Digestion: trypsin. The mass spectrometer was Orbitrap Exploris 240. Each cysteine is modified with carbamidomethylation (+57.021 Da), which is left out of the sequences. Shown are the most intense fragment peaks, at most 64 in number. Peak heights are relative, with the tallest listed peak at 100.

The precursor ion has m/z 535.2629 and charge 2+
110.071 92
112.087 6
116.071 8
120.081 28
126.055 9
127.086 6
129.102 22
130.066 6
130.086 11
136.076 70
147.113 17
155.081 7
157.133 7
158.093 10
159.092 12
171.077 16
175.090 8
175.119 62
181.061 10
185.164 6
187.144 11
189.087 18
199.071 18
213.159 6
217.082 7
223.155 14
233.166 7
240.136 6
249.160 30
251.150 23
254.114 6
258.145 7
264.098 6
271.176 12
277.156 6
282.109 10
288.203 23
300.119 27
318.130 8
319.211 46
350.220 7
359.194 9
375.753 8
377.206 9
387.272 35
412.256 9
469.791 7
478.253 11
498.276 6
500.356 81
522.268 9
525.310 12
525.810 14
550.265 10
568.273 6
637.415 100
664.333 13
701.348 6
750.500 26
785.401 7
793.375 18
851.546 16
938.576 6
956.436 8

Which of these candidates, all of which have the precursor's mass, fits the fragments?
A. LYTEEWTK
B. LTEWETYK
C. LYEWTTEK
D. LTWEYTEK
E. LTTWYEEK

Option C. Matched fragment ions of the b and y series: 4 for A, 2 for B, 7 for C, 3 for D and 3 for E.

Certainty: 0.99
Peak identities: 147.113: y1, 377.206: y3, 478.253: y4, 664.333: y5, 793.375: y6, 956.436: y7, 277.156: b2, 129.102: y1-H2O, 130.086: y1-NH3, 258.145: y2-H2O, 359.194: y3-H2O, 249.160: a2, 136.076: imm(Y), 159.092: imm(W)